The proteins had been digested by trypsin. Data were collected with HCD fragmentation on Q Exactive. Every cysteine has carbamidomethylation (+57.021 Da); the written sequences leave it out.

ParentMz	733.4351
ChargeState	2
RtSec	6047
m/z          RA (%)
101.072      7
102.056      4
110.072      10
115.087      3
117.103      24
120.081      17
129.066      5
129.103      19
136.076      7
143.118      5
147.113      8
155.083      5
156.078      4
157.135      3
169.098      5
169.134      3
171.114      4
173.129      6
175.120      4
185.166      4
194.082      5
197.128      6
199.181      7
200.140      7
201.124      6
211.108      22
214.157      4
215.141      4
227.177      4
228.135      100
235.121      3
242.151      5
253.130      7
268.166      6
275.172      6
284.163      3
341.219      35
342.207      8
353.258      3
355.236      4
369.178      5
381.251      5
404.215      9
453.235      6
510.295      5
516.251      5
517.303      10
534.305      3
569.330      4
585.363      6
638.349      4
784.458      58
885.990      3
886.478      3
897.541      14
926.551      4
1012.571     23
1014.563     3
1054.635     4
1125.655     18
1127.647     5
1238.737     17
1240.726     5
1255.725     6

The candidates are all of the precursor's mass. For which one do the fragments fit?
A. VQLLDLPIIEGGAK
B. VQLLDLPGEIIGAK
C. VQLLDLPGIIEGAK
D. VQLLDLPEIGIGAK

C. How many b and y ions match? 10 for A, 10 for B, 12 for C and 10 for D.

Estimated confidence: almost certain, 99%
Peak assignments:
101.072 imm Q
102.056 imm E
129.066 GA internal
129.103 y1-H2O
143.118 GI-CO internal
147.113 y1
155.083 PG internal
171.114 GI internal
199.181 LL-CO internal
200.140 a2
201.124 y2-NH3
211.108 b2-NH3
214.157 QL-CO internal
227.177 LL internal
228.135 b2
242.151 QL internal
268.166 LPG internal
275.172 y3
341.219 b3
355.236 QLL internal
381.251 LPGI internal
404.215 y4
510.295 PGIIE internal
517.303 y5
569.330 b5
784.458 y8
897.541 y9
1012.571 y10
1125.655 y11
1238.737 y12